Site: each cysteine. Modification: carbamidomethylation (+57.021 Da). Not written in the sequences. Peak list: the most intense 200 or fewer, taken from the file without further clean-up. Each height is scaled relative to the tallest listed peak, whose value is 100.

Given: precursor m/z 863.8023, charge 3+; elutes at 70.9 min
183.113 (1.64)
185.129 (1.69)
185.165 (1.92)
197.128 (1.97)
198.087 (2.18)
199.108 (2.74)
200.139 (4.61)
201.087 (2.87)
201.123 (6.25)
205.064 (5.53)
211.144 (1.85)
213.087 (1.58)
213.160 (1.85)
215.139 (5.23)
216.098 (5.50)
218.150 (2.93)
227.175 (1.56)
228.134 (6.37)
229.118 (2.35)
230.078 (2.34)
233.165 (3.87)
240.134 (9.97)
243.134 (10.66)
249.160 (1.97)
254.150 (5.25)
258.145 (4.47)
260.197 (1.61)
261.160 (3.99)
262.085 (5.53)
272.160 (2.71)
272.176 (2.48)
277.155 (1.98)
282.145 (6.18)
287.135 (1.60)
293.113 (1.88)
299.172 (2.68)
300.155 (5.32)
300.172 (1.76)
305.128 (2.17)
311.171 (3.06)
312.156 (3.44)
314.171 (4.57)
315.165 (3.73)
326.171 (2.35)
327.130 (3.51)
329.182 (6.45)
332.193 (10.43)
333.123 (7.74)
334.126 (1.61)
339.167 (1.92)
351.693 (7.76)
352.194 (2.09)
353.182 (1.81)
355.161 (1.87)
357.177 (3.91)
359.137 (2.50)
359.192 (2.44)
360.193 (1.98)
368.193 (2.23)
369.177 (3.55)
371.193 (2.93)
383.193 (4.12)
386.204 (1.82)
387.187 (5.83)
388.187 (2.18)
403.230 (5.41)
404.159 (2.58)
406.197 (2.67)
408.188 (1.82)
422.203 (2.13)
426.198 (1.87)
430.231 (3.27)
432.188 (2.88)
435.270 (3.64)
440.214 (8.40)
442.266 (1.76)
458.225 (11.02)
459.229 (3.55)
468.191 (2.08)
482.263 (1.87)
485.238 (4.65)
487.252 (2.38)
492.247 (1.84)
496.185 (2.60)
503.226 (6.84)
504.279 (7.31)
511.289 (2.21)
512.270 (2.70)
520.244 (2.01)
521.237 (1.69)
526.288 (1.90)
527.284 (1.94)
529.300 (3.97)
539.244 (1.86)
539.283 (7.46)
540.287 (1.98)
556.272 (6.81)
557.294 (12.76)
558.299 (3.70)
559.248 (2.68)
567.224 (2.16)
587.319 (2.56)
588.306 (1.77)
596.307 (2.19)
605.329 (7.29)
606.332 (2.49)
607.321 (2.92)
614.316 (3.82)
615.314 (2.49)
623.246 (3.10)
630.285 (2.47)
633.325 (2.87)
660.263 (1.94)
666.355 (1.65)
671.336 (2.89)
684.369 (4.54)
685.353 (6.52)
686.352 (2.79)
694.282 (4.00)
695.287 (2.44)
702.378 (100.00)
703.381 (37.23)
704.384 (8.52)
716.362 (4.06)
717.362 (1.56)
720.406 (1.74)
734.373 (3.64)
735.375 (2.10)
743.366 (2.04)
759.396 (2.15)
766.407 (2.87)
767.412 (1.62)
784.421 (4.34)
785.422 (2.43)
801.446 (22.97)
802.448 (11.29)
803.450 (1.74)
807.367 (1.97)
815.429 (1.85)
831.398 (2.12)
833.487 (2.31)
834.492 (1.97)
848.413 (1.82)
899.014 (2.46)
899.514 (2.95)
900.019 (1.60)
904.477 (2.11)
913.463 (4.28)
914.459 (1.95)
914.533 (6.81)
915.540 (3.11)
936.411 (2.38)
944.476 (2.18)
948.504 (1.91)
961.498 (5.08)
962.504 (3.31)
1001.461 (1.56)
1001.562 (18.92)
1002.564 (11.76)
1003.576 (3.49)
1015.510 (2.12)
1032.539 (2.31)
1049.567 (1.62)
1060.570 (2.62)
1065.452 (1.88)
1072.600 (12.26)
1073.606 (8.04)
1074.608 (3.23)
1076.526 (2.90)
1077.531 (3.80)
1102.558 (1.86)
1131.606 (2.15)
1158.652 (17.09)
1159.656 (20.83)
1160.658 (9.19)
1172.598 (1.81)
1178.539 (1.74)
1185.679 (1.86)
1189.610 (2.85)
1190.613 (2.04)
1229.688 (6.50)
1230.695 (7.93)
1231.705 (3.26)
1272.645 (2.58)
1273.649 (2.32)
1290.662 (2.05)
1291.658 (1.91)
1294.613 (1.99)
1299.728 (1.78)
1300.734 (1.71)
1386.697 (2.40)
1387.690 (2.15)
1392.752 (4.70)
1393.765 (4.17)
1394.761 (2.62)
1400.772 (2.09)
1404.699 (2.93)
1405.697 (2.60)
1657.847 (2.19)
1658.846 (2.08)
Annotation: 185.129 LA internal, 185.165 LV-CO internal, 197.128 VP internal, 198.087 TN-H2O internal, 199.108 PT internal, 200.139 y2-H2O, 201.087 EA internal, 201.123 y2-NH3, 213.160 LV internal, 215.139 LT internal, 216.098 TN internal, 218.150 y2, 228.134 NL internal, 240.134 b3-H2O, 243.134 LE internal, 249.160 YL-CO internal, 254.150 LAS-H2O internal, 258.145 b3, 272.160 LAS internal, 277.155 YL internal, 282.145 EAV-H2O internal, 287.135 TAN internal, 293.113 EY internal, 299.172 NLA internal, 300.155 EAV internal, 311.171 LTN-H2O internal, 314.171 LEA internal, 315.165 y3-NH3, 329.182 LTN internal, 332.193 y3, 351.693 y7++, 352.194 y7++ M+1, 357.177 EAVG internal, 359.192 a4, 369.177 b4-H2O, 371.193 PTTA internal, 386.204 y4-NH3, 387.187 b4, 388.187 LEY-H2O internal, 403.230 y4, 406.197 LEY internal, 430.231 a5, 440.214 b5-H2O, 442.266 LTNL internal, 458.225 b5, 459.229 b5 M+1, 485.238 PTTAN internal, 487.252 y5-NH3, 492.247 YLTN internal, 504.279 y5, 529.300 a6, 539.283 b6-H2O, 540.287 b6-H2O M+1, 556.272 PTTANA internal, 557.294 b6, 558.299 b6 M+1, 587.319 y6-H2O, 596.307 b7-H2O, 605.329 y6, 606.332 y6 M+1, 614.316 b7, 615.314 b7 M+1, 671.336 b8, 684.369 y7-H2O, 685.353 y7-NH3, 686.352 y7-NH3 M+1, 702.378 y7, 703.381 y7 M+1, 704.384 y7 M+2, 766.407 b9-H2O, 767.412 b9-H2O M+1, 784.421 b9, 785.422 b9 M+1, 801.446 y8, 802.448 y8 M+1, 803.450 y8 M+2, 913.463 b10, 914.459 b10 M+1, 914.533 y9, 915.540 y9 M+1, 1001.562 y10, 1002.564 y10 M+1, 1003.576 y10 M+2, 1072.600 y11, 1073.606 y11 M+1, 1074.608 y11 M+2, 1076.526 b11, 1077.531 b11 M+1, 1185.679 y12, 1189.610 b12, 1190.613 b12 M+1, 1272.645 b13-H2O, 1273.649 b13-H2O M+1, 1290.662 b13, 1291.658 b13 M+1, 1299.728 y13, 1300.734 y13 M+1, 1386.697 b14-H2O, 1387.690 b14-H2O M+1, 1400.772 y14, 1404.699 b14, 1405.697 b14 M+1, 1657.847 b17-H2O, 1658.846 b17-H2O M+1
Peptide call: GSLEAVGGLEYLTNLASLVPTTANAK 0.99
Modified residues: none
Formula: C114H189N29O39
Calculated mass: 2588.3697 Da
Mass error: +5.9 ppm
Intensity explained: 67%
Cleavages seen: 22 of 25
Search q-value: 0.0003
Taxon: Acetivibrio thermocellus
Measured neutral mass: 2588.385 Da
Residues the ladder does not order: G1-L3, A25-K26

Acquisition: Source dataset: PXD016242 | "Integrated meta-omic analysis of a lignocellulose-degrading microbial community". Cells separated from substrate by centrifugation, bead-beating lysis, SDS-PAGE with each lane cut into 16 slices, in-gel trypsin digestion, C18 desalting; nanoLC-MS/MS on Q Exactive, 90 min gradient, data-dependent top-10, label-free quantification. Conditions of this sample: organism: SEM1b microbial consortium (Ruminiclostridium thermocellum, Coprothermobacter proteolyticus, Methanothermobacter thermautotrophicus and others); material: cells from culture; medium: spruce cellulose medium; time: 23 h. The digest was prepared with trypsin. Which instrument and fragmentation? Q Exactive and HCD.